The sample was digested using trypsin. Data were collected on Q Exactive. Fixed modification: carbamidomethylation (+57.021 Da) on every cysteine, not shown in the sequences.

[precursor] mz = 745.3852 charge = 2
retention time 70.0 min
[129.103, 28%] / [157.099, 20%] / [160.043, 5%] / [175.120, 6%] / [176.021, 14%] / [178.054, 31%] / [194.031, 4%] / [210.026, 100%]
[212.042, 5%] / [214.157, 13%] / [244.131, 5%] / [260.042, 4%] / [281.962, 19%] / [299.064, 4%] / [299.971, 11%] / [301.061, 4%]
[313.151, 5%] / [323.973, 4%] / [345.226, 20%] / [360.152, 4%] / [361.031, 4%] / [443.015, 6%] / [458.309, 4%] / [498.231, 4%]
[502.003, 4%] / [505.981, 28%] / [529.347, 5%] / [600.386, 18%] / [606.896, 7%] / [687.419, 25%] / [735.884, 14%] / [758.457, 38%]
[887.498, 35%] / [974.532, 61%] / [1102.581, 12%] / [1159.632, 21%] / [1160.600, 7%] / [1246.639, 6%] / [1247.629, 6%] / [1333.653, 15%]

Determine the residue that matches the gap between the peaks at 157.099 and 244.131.
The spacing of 87.032 matches serine (S), whose residue mass is 87.032.

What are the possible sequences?
GVSSGQSEASAALGLR (very high)

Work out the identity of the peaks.
129.103: a2
157.099: b2
175.120: y1
244.131: b3
313.151: b4-H2O
345.226: y3
360.152: int. SSGQ
458.309: y4
498.231: b6-H2O
529.347: y5
600.386: y6
687.419: y7
758.457: y8
887.498: y9
974.532: y10
1102.581: y11
1246.639: y13

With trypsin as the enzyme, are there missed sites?
Missed cleavages: none.

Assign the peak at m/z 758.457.
m/z 758.457 represents y8, namely the last 8 residues (ASAALGLR), charge 1+.